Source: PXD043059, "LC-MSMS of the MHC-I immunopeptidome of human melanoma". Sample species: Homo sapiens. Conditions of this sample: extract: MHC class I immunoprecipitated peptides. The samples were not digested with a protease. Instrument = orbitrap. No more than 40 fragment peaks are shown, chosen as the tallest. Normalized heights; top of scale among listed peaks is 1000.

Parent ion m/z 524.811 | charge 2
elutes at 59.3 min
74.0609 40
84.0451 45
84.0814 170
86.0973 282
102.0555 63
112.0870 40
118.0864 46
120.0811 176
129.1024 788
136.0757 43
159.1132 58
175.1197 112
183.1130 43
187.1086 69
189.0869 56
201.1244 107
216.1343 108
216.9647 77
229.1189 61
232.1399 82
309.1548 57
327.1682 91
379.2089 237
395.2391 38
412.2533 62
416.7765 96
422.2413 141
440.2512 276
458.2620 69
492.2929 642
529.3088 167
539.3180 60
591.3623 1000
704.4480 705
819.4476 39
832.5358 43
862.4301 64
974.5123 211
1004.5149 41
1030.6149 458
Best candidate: ESKLVLFGR, 99%
Chemical formula: C48H81N13O13
Calculated monoisotopic mass: 1047.6077 Da
Matched intensity: 63%
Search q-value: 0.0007
From protein: Prenylated Rab acceptor protein 1 (RABAC1, Q9UI14)
Location: 116-124
Stretches of unproven order: E1-S2
Peak identities: 84.0451: immonium E-H2O, 84.0814: immonium K-NH3, 86.0973: immonium L/I, 102.0555: a1, 112.0870: immonium R-NH3, 120.0811: immonium F, 175.1197: y1, 189.0869: a2, 216.1343: internal-SK, 232.1399: y2, 327.1682: b3-H2O, 379.2089: y3, 416.7765: y7^2, 440.2512: b4-H2O, 458.2620: b4, 492.2929: y4, 539.3180: b5-H2O, 591.3623: y5, 704.4480: y6, 832.5358: y7